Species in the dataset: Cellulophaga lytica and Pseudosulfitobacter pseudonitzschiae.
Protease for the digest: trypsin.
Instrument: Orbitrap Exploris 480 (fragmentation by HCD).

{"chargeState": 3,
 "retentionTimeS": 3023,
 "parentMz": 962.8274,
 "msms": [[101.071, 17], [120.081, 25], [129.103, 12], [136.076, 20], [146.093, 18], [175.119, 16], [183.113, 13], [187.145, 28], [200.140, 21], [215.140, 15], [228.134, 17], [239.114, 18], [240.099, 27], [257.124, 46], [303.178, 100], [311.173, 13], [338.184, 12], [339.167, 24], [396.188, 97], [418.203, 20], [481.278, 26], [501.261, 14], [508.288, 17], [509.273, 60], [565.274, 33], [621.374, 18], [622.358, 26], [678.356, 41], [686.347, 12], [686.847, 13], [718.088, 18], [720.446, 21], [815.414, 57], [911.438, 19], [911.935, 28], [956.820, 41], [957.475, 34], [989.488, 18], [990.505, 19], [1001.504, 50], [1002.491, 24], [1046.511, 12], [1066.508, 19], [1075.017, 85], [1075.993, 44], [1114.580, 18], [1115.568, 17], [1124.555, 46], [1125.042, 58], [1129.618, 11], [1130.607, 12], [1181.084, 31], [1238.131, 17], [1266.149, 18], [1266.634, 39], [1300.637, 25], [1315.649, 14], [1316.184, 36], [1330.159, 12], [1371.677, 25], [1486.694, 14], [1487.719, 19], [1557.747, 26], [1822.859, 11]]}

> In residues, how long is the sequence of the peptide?
26 amino acid residues.

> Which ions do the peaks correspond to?
y1 +R = 175.119, y2 +Q = 303.178, y3 +D = 418.203, y4 +F = 565.274, y5 +L = 678.356, y6 +H = 815.414, y7 +W = 1001.504, y7^2+ = 501.261, y8 +I = 1114.580, y10 +GE = 1300.637, y11 +A = 1371.677, y11^2+ = 686.347, y12 +D = 1486.694, y13 +A = 1557.747, y15^2+ +TY = 911.438, y17^2+ +GV = 989.488, y18^2+ +N = 1046.511, y19^2+ +G = 1075.017, y20^2+ +V = 1124.555, y21^2+ +L = 1181.084, y23^2+ +GL = 1266.149, y24^2+ +V = 1315.649, b2 +QQ = 257.124, y19-17^2+ = 1066.508, b2-18 = 239.114, b2-17 = 240.099, b3-18 = 338.184, b3-17 = 339.167, b4-17 = 396.188, b5-18 = 508.288, b5-17 = 509.273, b6-18 = 621.374, b6-17 = 622.358, b7-18 = 720.446, a1 = 101.071, prec-18^3+ = 956.820, int(QV-28) = 200.140, int(QV) = 228.134, imm. F = 120.081, imm. Y = 136.076, y11^2+ M+1 = 686.847, y15^2+ M+1 = 911.935

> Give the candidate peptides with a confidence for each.
* QQVGLLVGNGVTYADAGEIWHLFDQR	firm, 99%

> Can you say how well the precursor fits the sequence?
By calculation the m/z is 962.8226, which means an error of +5.0 ppm.

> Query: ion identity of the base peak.
m/z 303.178 is identified as y2, representing the last 2 residues (QR), charge 1+.